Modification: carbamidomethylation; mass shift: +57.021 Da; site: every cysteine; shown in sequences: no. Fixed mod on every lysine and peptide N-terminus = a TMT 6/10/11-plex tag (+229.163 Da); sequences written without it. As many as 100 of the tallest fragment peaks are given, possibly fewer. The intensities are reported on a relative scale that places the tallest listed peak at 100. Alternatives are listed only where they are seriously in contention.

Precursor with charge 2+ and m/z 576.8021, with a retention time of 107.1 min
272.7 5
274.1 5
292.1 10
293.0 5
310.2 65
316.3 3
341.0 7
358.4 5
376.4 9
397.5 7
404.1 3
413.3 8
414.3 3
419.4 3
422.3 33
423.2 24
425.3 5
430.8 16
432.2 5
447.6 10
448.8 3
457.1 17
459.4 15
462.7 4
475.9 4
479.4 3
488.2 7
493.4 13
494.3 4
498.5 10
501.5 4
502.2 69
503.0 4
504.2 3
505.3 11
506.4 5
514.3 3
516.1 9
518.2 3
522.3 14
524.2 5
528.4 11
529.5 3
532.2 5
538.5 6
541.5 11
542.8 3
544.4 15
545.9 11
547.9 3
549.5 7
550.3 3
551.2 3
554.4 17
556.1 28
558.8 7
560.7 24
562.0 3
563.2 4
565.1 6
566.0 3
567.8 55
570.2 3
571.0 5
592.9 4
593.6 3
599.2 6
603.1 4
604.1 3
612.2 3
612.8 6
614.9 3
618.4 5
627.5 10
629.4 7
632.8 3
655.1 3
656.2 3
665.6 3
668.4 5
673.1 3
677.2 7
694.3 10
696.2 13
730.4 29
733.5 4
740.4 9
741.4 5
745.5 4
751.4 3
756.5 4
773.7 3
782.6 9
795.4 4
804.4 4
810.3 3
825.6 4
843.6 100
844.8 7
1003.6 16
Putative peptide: QTIGTLCM
Certainty: near certain, 99%
Elemental formula: C45[13C]4H86N11[15N]O15S2; Precursor mass error: +1.3 ppm; Share of listed intensity explained: 39%; Bonds covered: 6 of 7; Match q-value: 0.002; Protein: Narbonolide/10-deoxymethynolide synthase PikA1 (PAPYR_8948, A0ABQ8U9J5); Observed mass: 1151.590 Da; Termini: one end was not made by the enzyme; Order taken from the database: I3-G4
Fragment assignments: b6 (843.6), y2 (310.2), p-18^2+ (567.8), b5 (730.4), y3 (423.2), b3-18 (554.4), b7 (1003.6), b2 (459.4), a3 (544.4), y2-18 (292.1), y6 (694.3), b4 (629.4), b6 iso1 (844.8), y4 (524.2), b1 (358.4), b6-18 (825.6), y7 (795.4)

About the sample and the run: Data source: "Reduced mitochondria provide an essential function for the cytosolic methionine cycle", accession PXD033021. The biological material was derived from Paratrimastix pyriformis. Protein digestion was performed with trypsin. Precursors were fragmented using CID; instrument: Orbitrap Fusion. Fragment m/z values are accurate only to about 0.5.